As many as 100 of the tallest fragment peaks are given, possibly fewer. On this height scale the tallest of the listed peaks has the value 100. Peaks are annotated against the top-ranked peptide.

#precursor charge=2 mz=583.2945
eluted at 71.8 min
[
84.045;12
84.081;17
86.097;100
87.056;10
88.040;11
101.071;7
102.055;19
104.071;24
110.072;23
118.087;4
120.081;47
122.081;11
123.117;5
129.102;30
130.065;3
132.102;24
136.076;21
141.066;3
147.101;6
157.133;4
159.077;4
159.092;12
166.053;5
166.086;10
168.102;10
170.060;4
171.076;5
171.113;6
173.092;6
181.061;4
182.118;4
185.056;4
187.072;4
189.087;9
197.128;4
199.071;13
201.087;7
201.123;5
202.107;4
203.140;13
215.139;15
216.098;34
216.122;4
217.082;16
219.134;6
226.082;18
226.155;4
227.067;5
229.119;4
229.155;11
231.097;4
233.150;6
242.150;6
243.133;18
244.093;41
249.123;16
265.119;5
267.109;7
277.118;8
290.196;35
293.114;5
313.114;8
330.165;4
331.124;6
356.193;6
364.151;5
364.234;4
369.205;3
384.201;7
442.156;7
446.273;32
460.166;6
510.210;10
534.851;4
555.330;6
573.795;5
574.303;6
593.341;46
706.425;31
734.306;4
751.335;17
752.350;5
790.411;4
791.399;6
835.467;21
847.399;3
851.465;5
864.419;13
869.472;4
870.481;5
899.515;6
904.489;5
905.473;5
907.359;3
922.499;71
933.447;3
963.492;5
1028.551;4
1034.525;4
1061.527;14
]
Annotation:
L/I immonium 86.097
y8+ 922.499
F immonium 120.081
y5+ 593.341
b2+ 244.093
a2+ 216.098
y4+ 446.273
y6+ 706.425
y1+ 132.102
y7+ 835.467
E immonium 102.055
b2-H2O+ 226.082
int EL 243.133
int ES 217.082
y2-H2O+ 215.139
int ES-H2O 199.071
E-H2O immonium 84.045
a1+ 87.056
int ES-CO 189.087
b3-H2O+ 313.114
b4-H2O+ 442.156
b3+ 331.124
y2+ 233.150
b4+ 460.166
y8-NH3+ 905.473
b2-NH3+ 227.067
y8-H2O+ 904.489
y9-NH3+ 1034.525
int SEL 330.165
b8+ 933.447
First choice: NESELFGRTI
ID confidence: almost certain, 99%
Alternatives: -
Modifications: none
Formula: C50H80N14O18
Calculated monoisotopic mass: 1164.5775 Da
Error: -2.6 ppm
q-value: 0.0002
Protein match: Peptidyl-prolyl cis-trans isomerase E (PPIE, Q9UNP9)
Location: 68-77
Observed mass: 1164.574 Da
Residues whose order the peaks leave open: N1-E2, G7-R8

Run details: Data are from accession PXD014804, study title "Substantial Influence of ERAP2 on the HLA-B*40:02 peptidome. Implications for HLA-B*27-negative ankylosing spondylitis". The sample material stems from Homo sapiens. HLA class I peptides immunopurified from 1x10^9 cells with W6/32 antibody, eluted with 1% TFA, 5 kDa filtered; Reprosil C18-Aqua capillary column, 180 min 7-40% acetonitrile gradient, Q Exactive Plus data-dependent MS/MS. Measurement was carried out with no protease digestion. The data were collected using HCD fragmentation.